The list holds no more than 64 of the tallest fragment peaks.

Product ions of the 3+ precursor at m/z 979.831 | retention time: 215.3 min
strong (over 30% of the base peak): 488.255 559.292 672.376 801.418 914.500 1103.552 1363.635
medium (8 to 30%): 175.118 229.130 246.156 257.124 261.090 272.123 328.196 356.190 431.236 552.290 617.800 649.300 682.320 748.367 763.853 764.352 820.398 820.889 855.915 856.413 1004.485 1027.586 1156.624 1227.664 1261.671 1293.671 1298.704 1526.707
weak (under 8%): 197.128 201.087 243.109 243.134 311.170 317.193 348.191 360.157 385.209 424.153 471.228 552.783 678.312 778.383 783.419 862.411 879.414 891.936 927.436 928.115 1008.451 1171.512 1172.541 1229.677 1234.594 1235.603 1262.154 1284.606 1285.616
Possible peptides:
  VGAGAPVYM(+15.99)AAVMEYLAAEILELAGNAAR (secure)
Modifications: oxidation on M9 | Chemical formula: C130H209N33O40S2 | Calculated mass: 2936.4776 Da | Bond coverage: 20 of 28 | Measured neutral mass: 2936.471 Da | Order taken from the database: V1-A5, P6-M9
Fragment ions: y1 = 175.118, PV internal = 197.128, AE internal = 201.087, y2-17 = 229.130, AGN internal = 243.109, EI internal = 243.134, y2 = 246.156, NAA internal = 257.124, ME internal = 261.090, AAE internal = 272.123, y3 = 317.193, a5 = 328.196, YLA internal = 348.191, b5 = 356.190, VME internal = 360.157, LAAE internal = 385.209, MEY internal = 424.153, y4 = 431.236, y5-17 = 471.228, y5 = 488.255, y6 = 559.292, PVYM(+15.99)AA internal = 649.300, y7 = 672.376, y8 = 801.418, b9 = 862.411, y9 = 914.500, b11 = 1004.485, y10 = 1027.586, b12 = 1103.552, y11 = 1156.624, y12 = 1227.664, b13 = 1234.594, y13 = 1298.704, b14 = 1363.635, b15 = 1526.707

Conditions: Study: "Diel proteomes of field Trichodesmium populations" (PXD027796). Recorded for this sample: organism: Trichodesmium; material: colonies of mixed morphology; setting: open ocean surface, subtropical Atlantic; extract: SDS protein extract, tryptic digest. Digestion: trypsin. Mass spectrometer used: Q Exactive HF.